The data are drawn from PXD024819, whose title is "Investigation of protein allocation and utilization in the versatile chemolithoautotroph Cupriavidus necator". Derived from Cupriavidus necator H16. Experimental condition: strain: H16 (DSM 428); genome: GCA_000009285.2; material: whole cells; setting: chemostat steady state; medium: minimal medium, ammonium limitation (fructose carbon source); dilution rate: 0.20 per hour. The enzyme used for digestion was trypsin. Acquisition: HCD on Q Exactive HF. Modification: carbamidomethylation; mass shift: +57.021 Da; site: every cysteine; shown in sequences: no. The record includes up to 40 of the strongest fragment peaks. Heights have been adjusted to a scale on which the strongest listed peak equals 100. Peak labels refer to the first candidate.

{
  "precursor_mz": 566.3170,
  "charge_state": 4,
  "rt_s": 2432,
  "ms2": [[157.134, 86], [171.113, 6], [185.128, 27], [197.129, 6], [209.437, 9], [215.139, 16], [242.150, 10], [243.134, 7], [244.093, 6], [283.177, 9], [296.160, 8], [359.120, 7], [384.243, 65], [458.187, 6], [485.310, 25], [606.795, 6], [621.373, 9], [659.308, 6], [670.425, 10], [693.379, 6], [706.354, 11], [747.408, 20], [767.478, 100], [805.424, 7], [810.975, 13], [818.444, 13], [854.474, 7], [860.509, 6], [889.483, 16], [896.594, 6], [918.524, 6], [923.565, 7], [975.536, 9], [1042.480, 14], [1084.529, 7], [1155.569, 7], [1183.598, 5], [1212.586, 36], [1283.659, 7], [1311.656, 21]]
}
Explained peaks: 157.134: a2 | 171.113: internal LG | 185.128: b2 | 197.129: internal VP | 215.139: internal EL-CO | 242.150: b3 | 243.134: internal EL | 244.093: internal GAD | 283.177: internal PGK | 359.120: internal GADD | 384.243: y7++ | 485.310: y4 | 621.373: internal PGKPLQ | 670.425: y6 | 693.379: y20+++ | 767.478: y7 | 810.975: y15++ | 860.509: y16++ | 889.483: b18++ | 923.565: y9 | 975.536: y18++
Peptide matches:
* ALGADDVIDRAELGVPGKPLQK (confidence 0.90)
PTMs: none
Chemical formula: C99H168N28O32
Calculated monoisotopic mass: 2261.2379 Da
Precursor mass error: +0.4 ppm
Share of listed intensity explained: 69%
Protein's organism: Cupriavidus necator
Neutral mass: 2261.239 Da
Residues the ladder does not order: A1-L2, I8-L13, G14-V15, G17-K18, P19-K22